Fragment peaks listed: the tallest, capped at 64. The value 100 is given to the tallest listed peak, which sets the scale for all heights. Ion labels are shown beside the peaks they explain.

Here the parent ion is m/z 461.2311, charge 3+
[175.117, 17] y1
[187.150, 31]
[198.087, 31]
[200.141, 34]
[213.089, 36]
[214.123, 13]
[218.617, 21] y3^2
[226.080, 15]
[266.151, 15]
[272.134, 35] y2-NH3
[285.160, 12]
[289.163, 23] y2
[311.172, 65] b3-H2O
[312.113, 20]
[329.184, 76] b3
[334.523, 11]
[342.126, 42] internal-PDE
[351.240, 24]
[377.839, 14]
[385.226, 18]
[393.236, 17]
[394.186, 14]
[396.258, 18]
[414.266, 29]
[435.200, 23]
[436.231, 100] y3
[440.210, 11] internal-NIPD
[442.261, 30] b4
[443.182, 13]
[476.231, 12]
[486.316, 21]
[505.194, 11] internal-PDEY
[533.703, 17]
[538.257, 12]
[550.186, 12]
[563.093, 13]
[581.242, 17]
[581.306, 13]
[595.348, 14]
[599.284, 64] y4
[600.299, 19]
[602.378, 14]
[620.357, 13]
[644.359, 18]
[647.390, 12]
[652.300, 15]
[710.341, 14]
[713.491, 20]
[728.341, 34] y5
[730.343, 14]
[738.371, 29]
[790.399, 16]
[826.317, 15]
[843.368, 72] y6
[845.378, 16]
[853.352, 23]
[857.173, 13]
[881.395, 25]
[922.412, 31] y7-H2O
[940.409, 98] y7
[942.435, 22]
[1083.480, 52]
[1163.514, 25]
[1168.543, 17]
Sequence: ITNIPDEYFNR
Reliability: confident, 99%
Formula: C62H92N16O20 | Calculated mass: 1380.6674 Da | Precursor mass error: +3.0 ppm | Matched intensity: 45% | Bonds covered: 8 of 10 | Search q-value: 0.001 | Source protein: Lumican (Lum, P51886) | Position in protein: 217-227 | Organism: Rattus norvegicus

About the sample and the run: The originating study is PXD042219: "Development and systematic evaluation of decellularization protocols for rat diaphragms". The sample under study is from Rattus norvegicus. Digestion of the proteins employed trypsin. The measurements were made on impact II.